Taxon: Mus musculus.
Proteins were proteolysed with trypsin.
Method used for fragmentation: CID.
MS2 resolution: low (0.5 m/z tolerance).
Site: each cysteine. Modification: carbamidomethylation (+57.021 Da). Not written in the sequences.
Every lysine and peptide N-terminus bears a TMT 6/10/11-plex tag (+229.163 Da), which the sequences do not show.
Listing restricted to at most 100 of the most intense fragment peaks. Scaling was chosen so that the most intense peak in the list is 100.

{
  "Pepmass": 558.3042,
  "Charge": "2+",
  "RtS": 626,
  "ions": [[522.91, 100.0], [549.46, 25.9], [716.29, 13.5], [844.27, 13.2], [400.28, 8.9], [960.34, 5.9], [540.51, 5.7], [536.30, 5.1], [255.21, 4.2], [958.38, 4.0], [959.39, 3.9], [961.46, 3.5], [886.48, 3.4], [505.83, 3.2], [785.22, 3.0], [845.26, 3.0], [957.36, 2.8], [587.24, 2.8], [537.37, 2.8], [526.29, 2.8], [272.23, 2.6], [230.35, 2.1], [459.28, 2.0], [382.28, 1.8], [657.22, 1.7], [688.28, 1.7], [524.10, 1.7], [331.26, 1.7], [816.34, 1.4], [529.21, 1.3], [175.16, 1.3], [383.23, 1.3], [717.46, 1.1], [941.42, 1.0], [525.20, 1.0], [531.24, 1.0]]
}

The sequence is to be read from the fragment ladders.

Precursor neutral mass is 1114.594 Da (m/z 558.3042, charge state 2+).

y-ion series, C-terminus onward, starting at 19.018 (water plus a proton):
y2 272.23: +253.21 = tentatively P + R, order unknown
y3 400.28: +128.05 = Q
y ion 785.22: +384.94 = a stretch of undetermined residues
What is left from the last y ion to MH+: 330.38 = T with the terminal +229.16

Start at 1.007 (a proton) and follow the b series from the N-terminus:
b ion 587.24: +586.23 = tentatively K(+229.16), after taking off the terminal +229.16
b ion 716.29: +129.05 = E
b ion 844.27: +127.98 = Q
b ion 941.42: +97.15 = P
Whole peptide (MH+, less water) minus the last b ion: 156.17 = R

Joining the ladders at b 587.24 and y 785.22: 255.85 = tentatively Q + Q

That gives T{255.85}EQPR; these steps do not settle the rest.

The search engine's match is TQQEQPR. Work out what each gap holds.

255.85 Da is QQ, whose residues add up to 256.117.
Total: 1114.593 Da calculated, 1114.594 Da from the precursor.

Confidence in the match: 99%
Interpreted peaks: y2-NH3 at 255.21 | y2 at 272.23 | y3 at 400.28 | parent-H2O^2 at 549.46 | b3 at 587.24 | b4 at 716.29 | b4+i at 717.46 | y6 at 785.22 | b5 at 844.27 | b5+i at 845.26 | b6 at 941.42